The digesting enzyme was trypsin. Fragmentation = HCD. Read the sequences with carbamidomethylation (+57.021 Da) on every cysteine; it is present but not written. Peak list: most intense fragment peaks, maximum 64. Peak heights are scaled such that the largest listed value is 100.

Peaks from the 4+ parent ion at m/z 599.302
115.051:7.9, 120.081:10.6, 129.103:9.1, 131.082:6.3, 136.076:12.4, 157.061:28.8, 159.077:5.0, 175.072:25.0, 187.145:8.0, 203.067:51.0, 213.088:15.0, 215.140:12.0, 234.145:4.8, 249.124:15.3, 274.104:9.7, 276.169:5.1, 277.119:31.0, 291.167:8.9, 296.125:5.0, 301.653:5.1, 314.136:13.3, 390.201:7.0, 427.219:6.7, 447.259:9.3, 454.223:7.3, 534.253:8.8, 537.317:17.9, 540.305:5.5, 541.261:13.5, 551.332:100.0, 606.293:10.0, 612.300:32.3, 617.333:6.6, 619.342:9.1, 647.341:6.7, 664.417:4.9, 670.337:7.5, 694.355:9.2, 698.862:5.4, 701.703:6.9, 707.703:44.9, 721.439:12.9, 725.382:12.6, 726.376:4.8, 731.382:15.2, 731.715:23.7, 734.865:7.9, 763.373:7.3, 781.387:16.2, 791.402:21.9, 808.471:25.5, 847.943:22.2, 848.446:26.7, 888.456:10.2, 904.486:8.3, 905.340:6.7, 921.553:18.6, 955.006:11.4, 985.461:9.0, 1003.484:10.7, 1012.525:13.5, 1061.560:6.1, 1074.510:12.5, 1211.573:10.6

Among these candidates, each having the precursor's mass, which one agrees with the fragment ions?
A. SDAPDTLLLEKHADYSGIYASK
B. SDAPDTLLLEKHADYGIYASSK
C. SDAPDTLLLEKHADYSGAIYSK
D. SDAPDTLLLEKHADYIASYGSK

D; SDAPDTLLLEKHADYIASYGSK.

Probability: 99%
Interpreted peaks: 129.10 y1-H2O+ | 131.08 int(AS-CO) | 136.08 imm. Y | 159.08 int(AS) | 175.07 a2+ | 187.15 int(TL-CO) | 203.07 b2+ | 213.09 int(PD) | 215.14 int(TL) | 234.15 y2+ | 274.10 b3+ | 291.17 y3+ | 296.13 int(PDT-H2O) | 314.14 int(PDT) | 427.22 int(PDTL) | 540.31 int(PDTLL) | 541.26 y5+ | 606.29 y11++ | 612.30 y6+ | 670.34 y12++ | 707.70 y19+++ | 725.38 y7+ | 731.38 y20+++ | 731.72 y20+++ iso1 | 734.87 y13++ | 791.40 y14++ | 847.94 y15++ | 848.45 y15++ iso1 | 888.46 y8+ | 904.49 y16++ | 955.01 y17++ | 985.46 y9-H2O+ | 1003.48 y9+ | 1012.53 y18++ | 1074.51 y10+ | 1211.57 y11+